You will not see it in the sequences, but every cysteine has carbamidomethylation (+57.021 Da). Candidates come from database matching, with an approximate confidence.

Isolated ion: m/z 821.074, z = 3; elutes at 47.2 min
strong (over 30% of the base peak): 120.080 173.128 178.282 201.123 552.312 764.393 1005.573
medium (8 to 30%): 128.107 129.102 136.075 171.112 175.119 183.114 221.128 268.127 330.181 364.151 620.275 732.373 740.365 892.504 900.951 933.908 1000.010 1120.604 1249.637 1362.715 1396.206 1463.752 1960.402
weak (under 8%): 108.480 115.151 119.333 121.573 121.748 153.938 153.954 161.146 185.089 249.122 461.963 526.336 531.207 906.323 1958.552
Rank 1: VTFDPTSSYTLEDLKPDTLYR
How sure: firm, 99%
Lower-ranked matches: none
Modified residues: none
Calculated mass: 2460.2060 Da
Intensity explained: 64%
Protein: Receptor-type tyrosine-protein phosphatase F (PTPRF, P10586)
Position in protein: 559-579
Species: Homo sapiens
Precursor neutral mass: 2460.200 Da
Order not fixed by the main ion series: V1-T2, F3-D4, P5-T6, S7-Y9, P16-D17, T18-Y20
Peak labels: {"120.08": "F immonium", "136.08": "Y immonium", "173.13": "a2", "175.12": "y1", "183.11": "b2-H2O", "201.12": "b2", "221.13": "internal TF-CO", "249.12": "internal TF", "330.18": "b3-H2O", "364.15": "internal TFD", "552.31": "y4", "764.39": "y6", "892.50": "y7", "900.95": "y15++", "1000.01": "y17++", "1005.57": "y8", "1120.60": "y9", "1249.64": "y10", "1362.72": "y11", "1463.75": "y12"}

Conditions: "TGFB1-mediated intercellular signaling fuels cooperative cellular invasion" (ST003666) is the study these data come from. The biological material was derived from Homo sapiens. Sample conditions: material: conditioned medium; strain: follower subpopulation. Proteolytic enzyme: trypsin. Fragment spectra were generated by HCD and measured on Thermo Orbitrap Fusion Lumos Tribrid.